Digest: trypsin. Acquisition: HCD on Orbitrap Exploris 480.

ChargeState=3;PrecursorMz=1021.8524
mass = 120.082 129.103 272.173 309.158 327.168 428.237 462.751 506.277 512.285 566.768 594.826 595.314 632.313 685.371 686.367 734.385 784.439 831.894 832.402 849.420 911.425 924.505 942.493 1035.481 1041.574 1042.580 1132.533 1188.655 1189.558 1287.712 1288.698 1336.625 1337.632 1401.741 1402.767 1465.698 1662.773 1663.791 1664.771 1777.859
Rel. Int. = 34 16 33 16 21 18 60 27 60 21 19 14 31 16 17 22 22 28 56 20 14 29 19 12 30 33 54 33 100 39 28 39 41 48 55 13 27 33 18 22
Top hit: QRAETVVASVFVNPTQFGPGEDLDAYPR, probability 99%
Theoretical neutral mass: 3062.5098 Da; Error: +8.4 ppm; Intensity explained: 82%; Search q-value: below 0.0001; Protein: Pantothenate synthetase (panC, A0A4P6HHX6)
Peak identities: 120.08 is F immonium, 272.17 is y2, 309.16 is int PTQ-H2O, 327.17 is int PTQ, 428.24 is b8++, 462.75 is b9-H2O++, 506.28 is y4, 512.29 is b10-H2O++, 566.77 is y10++, 594.83 is b11++, 685.37 is b6, 734.39 is y6, 784.44 is b7, 831.89 is y15++, 832.40 is y7-NH3, 849.42 is y7, 924.51 is b9-H2O, 942.49 is b9, 1035.48 is y9, 1041.57 is b10, 1042.58 is b10 M+1, 1132.53 is y10, 1188.66 is b11, 1189.56 is y11, 1287.71 is b12, 1336.63 is y12, 1337.63 is y12 M+1, 1401.74 is b13, 1662.77 is y15, 1663.79 is y15 M+1